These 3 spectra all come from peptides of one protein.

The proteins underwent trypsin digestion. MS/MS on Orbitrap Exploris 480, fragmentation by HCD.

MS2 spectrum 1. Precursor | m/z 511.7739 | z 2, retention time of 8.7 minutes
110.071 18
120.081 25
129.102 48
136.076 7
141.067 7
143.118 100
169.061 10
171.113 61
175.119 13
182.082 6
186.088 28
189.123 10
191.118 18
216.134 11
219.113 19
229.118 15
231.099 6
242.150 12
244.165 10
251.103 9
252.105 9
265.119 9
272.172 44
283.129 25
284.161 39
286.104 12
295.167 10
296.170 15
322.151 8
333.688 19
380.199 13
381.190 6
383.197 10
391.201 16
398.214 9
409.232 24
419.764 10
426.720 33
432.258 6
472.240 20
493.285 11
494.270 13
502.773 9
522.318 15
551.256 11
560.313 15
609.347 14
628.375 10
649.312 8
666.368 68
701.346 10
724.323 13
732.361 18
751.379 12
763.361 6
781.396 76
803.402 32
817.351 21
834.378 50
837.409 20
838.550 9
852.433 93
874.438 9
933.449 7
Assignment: GLADGSLHPR
Conf.: 99%
Could also be: none close
Labelled peaks: 110.071 immonium H, 143.118 a2, 171.113 b2, 175.119 y1, 242.150 b3, 272.172 y2, 296.170 y5-18^2, 333.688 y6^2, 391.201 y7^2, 409.232 y3, 426.720 y8^2, 502.773 parent-18^2, 522.318 y4, 609.347 y5, 666.368 y6, 751.379 b8, 781.396 y7, 852.433 y8

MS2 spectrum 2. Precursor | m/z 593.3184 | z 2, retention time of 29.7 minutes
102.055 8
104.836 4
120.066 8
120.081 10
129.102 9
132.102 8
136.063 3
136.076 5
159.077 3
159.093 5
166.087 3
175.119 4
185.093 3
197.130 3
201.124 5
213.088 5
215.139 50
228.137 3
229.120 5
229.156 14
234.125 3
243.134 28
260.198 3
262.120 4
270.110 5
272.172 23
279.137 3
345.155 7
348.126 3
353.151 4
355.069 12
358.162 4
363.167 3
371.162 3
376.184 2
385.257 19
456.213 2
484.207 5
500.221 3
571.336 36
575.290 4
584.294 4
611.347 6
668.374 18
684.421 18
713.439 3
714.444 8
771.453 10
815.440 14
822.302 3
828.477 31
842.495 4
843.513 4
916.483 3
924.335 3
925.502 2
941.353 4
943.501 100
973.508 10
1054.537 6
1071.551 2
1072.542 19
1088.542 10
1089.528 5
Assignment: LEDGSIWLPR
Conf.: 99%
Could also be: none close
Labelled peaks: 102.055 immonium E, 159.093 immonium W, 175.119 y1, 201.124 internal SI, 215.139 a2, 243.134 b2, 272.172 y2, 358.162 b3, 385.257 y3, 484.207 b5-18, 571.336 y4, 684.421 y5, 771.453 y6, 828.477 y7, 943.501 y8, 1054.537 y9-18, 1072.542 y9

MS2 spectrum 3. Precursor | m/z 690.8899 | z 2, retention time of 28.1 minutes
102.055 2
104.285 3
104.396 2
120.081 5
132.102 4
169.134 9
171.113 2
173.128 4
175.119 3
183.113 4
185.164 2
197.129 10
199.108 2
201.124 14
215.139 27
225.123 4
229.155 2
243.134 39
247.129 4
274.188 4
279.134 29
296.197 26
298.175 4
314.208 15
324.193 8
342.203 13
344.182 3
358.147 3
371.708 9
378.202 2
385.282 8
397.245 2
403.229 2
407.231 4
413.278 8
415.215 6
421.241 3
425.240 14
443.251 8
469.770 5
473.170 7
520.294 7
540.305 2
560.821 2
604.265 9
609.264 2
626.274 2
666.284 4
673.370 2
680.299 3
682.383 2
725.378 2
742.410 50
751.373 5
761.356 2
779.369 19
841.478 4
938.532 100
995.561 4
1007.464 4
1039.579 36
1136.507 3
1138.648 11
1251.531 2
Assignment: ELVTPVPLEEVR
Conf.: 99%
Could also be: none close
Labelled peaks: 102.055 a1, 169.134 internal PV-28, 171.113 internal TP-28, 173.128 internal VT-28, 175.119 y1, 183.113 internal VT-18, 197.129 internal PV, 199.108 internal TP, 201.124 internal VT, 215.139 a2, 225.123 b2-18, 243.134 b2, 274.188 y2, 298.175 internal VTP, 314.208 a3, 324.193 b3-18, 342.203 b3, 371.708 y6^2, 397.245 internal VTPV, 403.229 y3, 421.241 y7^2, 425.240 b4-18, 443.251 b4, 469.770 y8^2, 520.294 y9^2, 540.305 b5, 560.821 y10-18^2, 682.383 parent-17^2, 725.378 y6-17, 742.410 y6, 841.478 y7, 938.532 y8, 1039.579 y9, 1138.648 y10

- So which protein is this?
  Tyrosine--tRNA ligase (tyrS, A0A1M5BXM4, Desulfofundulus australicus).

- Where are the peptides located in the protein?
  ELVTPVPLEEVR (265-276), GLADGSLHPR (281-290), LEDGSIWLPR (340-349).

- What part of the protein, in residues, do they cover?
  Coverage: 32 of 406 residues, 8%.